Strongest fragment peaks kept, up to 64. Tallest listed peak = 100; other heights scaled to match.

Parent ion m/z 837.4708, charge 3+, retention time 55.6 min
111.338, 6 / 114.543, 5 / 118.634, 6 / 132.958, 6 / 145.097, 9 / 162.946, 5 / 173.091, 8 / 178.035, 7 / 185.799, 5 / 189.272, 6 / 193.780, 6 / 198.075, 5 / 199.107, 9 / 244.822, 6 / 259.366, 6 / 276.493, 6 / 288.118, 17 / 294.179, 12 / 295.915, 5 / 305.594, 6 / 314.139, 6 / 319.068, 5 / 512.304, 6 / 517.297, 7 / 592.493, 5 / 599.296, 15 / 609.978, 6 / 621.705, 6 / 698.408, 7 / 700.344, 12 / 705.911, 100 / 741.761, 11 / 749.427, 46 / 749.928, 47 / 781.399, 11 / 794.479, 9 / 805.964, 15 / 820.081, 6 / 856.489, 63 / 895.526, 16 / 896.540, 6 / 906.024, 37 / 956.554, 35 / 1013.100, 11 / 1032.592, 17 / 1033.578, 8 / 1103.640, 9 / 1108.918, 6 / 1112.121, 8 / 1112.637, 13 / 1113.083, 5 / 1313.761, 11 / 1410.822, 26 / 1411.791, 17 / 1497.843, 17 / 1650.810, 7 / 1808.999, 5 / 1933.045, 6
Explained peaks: 145.097 a2; 173.091 b2; 199.107 internal-PT; 288.118 b3; 512.304 internal-PTLTV; 599.296 b6; 700.344 b7; 705.911 y14++; 741.761 y22+++; 749.427 y15++; 749.928 y15++ M+1; 781.399 b8-H2O; 794.479 y8; 805.964 y16++; 856.489 y17++; 895.526 y9; 906.024 y18++; 956.554 y19++; 1013.100 y20++; 1032.592 y10; 1103.640 y11; 1112.121 y22++; 1313.761 y13; 1410.822 y14; 1497.843 y15
Candidate peptides:
* TADPTLTVTISPPLAHTGPGPVLVR (confident)
Chemical formula: C113H188N30O34
Theoretical neutral mass: 2509.3904 Da
Share of listed intensity explained: 72%
From protein: Hormone-sensitive lipase (LIPE, Q05469)
Location: 580-604
Organism: Homo sapiens
Order taken from the database: T1-A2, P4-T5, P13-L14, G18-R25

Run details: In terms of species, the sample is from Homo sapiens. MS2 fragmentation method: HCD.